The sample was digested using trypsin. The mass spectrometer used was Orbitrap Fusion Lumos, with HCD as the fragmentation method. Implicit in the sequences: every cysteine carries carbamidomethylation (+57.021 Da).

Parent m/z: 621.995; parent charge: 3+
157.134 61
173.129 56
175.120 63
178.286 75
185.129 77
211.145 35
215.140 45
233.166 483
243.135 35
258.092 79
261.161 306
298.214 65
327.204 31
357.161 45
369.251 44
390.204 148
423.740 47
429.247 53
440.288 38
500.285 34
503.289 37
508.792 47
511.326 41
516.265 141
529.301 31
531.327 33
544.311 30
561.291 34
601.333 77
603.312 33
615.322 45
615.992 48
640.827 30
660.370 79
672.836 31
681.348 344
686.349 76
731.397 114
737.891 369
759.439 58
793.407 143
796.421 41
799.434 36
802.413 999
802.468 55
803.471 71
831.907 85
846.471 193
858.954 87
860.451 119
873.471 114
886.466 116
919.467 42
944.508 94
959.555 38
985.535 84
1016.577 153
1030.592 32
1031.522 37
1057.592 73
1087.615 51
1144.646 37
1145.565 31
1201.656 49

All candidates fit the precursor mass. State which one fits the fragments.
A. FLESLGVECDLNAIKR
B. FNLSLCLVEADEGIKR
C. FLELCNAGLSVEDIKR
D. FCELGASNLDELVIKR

Option C, FLELCNAGLSVEDIKR.

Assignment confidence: very high
Fragment annotation: y14^2+ = 802.413; a2 = 233.166; y13^2+ = 737.891; y12^2+ = 681.348; b2 = 261.161; y7 = 846.471; y9 = 1016.577; b3 = 390.204; y14-H2O^2+ = 793.407; y15^2+ = 858.954; y5 = 660.370; y11^2+ = 601.333; y1 = 175.120; y6 = 759.439; y10 = 1087.615; y11 = 1201.656; precursor-H2O^3+ = 615.992; y9^2+ = 508.792; y7^2+ = 423.740; internal-LE-CO = 215.140; y8 = 959.555; b4 = 503.289; internal-LE = 243.135; y4 = 531.327; y12-NH3^2+ = 672.836; y10^2+ = 544.311